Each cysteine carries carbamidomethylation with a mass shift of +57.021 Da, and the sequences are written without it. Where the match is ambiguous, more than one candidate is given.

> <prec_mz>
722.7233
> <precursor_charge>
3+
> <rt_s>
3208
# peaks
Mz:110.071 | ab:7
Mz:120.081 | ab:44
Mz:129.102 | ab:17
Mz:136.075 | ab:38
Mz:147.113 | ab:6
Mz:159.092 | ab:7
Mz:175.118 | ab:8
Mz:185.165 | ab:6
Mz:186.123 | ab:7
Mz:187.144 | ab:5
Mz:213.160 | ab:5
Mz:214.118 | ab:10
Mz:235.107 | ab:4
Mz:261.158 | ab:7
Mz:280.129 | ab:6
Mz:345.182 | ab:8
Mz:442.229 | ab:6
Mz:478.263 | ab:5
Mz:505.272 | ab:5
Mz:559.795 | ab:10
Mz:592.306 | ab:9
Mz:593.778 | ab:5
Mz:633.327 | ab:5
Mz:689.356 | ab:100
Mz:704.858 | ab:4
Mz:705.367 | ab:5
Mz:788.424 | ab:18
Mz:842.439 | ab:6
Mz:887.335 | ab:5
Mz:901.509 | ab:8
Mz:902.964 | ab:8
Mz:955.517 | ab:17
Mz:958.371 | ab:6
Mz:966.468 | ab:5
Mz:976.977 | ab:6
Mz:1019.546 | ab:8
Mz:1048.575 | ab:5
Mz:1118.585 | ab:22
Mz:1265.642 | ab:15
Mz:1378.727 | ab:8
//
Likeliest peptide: VDRPVSTSIYFLVPSGSVSR
Assignment confidence: 90%
Mods: none
Elemental formula: C97H156N26O30
Calculated mass: 2165.1481 Da
Precursor mass error: +0.0 ppm
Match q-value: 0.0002
Residues the ladder does not order: V1-S8, G16-S19
Annotated peaks:
120.081,immonium F
136.075,immonium Y
175.118,y1
185.165,int. LV-CO
213.160,int. LV
261.158,int. FL
345.182,y7^2
478.263,b9^2
505.272,y5
559.795,b10^2
592.306,y6
633.327,b11^2
689.356,y7
788.424,y8
842.439,b8
901.509,y9
955.517,b9
1048.575,y10
1118.585,b10
1265.642,b11
1378.727,b12

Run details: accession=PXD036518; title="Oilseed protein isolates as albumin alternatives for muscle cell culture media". Recorded for this sample: organism: Glycine max; material: soybean protein isolate; extract: alkaline extraction, acid precipitation, soluble at pH 7.2, ultrafiltration 3 kDa. Protein digestion was performed with trypsin. The instrument in this experiment was Orbitrap Exploris 480; ions were fragmented by HCD.